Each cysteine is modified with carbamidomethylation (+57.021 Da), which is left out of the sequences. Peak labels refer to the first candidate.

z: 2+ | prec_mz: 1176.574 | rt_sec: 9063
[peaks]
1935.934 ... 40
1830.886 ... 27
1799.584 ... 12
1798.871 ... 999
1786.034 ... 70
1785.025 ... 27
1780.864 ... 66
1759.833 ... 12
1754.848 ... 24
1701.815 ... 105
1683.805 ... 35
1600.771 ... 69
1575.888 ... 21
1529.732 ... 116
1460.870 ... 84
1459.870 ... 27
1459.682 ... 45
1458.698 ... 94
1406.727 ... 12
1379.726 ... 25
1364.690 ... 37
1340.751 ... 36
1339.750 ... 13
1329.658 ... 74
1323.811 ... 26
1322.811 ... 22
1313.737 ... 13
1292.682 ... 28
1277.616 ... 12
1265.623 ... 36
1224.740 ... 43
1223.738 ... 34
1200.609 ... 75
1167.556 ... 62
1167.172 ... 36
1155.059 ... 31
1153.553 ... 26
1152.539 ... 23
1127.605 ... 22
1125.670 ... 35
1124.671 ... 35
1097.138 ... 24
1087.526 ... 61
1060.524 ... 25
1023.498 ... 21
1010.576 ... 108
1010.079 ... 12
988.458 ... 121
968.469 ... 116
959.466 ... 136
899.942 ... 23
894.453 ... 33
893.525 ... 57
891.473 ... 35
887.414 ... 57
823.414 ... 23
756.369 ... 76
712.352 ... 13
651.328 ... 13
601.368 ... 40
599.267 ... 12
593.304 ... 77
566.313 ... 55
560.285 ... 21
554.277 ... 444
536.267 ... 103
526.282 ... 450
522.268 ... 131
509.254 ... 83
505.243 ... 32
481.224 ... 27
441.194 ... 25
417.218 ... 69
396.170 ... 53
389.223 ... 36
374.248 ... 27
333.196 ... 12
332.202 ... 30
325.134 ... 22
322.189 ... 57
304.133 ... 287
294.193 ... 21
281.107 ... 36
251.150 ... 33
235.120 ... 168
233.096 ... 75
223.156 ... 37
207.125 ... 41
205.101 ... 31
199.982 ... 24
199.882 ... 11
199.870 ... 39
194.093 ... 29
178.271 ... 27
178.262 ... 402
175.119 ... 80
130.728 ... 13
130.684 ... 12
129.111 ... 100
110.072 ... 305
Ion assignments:
y16 1798.871
a5 526.282
b5 554.277
immonium H 110.072
b3 304.133
int. HP 235.120
y17-H2O^2 959.466
y4 522.268
y8 988.458
y17^2 968.469
y13 1529.732
y15 1701.815
b5-H2O 536.267
y12 1458.698
y1 175.119
y5 593.304
y6 756.369
b2 233.096
y10 1200.609
y11 1329.658
y14 1600.771
b4 417.218
y16-H2O 1780.864
y9 1087.526
y7 887.414
int. ALH 322.189
int. HP-CO 207.125
y17 1935.934
b13 1364.690
int. LH-CO 223.156
b12 1265.623
a4 389.223
y15-H2O 1683.805
b9 894.453
int. LH 251.150
y4-NH3 505.243
a2 205.101
b17 1830.886
y19^2 1060.524
b11 1152.539
b8 823.414
y16^2 899.942
b10 1023.498
b6 651.328
b16 1759.833
int. PTAAEE 599.267
Sequence: TMALHPTAAEELVTMYAPSYR (0.99)
PTMs: none
Chemical formula: C104H162N26O32S2
Calculated mass: 2351.1290 Da
Cleavages seen: 17 of 20
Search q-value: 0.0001
Source protein: Glutathione reductase (gor, Q2K7M9)
Position in protein: 434-454
Measured neutral mass: 2351.133 Da
Residues whose order the peaks leave open: T1-M2, P18-Y20

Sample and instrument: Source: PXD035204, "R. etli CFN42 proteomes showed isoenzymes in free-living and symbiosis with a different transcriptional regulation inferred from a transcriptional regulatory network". Sample organism: Rhizobium etli CFN 42. Sample details: strain: CFN42; material: free-living cells; setting: free-living culture; time: 6 h growth; medium: minimal medium with ammonium chloride and succinate. Enzyme: trypsin. Run on LTQ, fragmented with HCD.